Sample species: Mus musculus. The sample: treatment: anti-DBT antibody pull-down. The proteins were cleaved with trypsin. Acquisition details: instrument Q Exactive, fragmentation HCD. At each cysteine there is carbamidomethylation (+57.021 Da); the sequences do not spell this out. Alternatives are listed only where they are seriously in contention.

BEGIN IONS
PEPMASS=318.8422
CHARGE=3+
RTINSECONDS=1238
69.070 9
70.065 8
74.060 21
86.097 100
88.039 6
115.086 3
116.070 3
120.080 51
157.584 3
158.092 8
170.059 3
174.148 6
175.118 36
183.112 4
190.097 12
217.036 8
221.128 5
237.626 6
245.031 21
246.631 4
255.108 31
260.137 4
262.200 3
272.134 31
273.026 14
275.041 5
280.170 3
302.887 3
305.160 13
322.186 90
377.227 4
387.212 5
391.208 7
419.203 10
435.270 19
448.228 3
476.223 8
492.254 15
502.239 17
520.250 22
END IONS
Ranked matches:
- DRFTIFR, 0.99
Modifications: none | Mass error: -3.7 ppm | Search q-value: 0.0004 | Order taken from the database: D1-R2
Annotated peaks: 74.060 T immonium; 86.097 L/I immonium; 88.039 a1; 120.080 F immonium; 158.092 y1-NH3; 175.118 y1; 255.108 b2-NH3; 272.134 b2; 305.160 y2-NH3; 322.186 y2; 391.208 a3; 419.203 b3; 435.270 y3; 492.254 a4; 502.239 b4-H2O; 520.250 b4